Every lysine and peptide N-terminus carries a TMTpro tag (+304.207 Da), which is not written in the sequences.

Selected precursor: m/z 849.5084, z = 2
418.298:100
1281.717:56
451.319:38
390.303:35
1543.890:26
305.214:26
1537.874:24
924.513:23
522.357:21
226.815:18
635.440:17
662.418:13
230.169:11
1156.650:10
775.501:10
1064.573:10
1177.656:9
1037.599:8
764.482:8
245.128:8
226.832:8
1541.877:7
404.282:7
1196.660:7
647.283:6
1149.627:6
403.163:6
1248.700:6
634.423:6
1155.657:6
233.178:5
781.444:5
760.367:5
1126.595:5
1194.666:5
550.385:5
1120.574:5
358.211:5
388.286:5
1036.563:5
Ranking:
1. VSFYSFIVK [0.90]
PTMs: only the fixed ones; Calculated mass: 1697.0049 Da; Explained intensity: 13%; Backbone bonds with an ion: 3 of 8; Protein match: ABC-type lipoprotein transporter, permease protein (lolC2, Q6MIJ1); Location: 102-110; Taxon: Bdellovibrio bacteriovorus; Observed mass: 1697.002 Da; Residues the ladder does not order: S2-I7
Peak labels:
cleaved tag	305.214
b1	404.282
y1	451.319
y2	550.385

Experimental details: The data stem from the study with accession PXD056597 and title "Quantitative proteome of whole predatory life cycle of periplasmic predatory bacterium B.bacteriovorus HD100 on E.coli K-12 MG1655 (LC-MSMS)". The sample material stems from Bdellovibrio bacteriovorus HD100. Cell pellets boiled in SDS/DTT, SP3 cleanup, trypsin digestion, TMTpro 18-plex labelling with pooled reference, high-pH reversed-phase prefractionation into 9 pools, nano-LC C18 DDA on Orbitrap with HCD. Recorded for this sample: strain: HD100 and K-12 MG1655; material: cell pellet; genotype: wild type; medium: Ca/HEPES buffer. The sample was digested using trypsin. Instrument used: Orbitrap Fusion Lumos.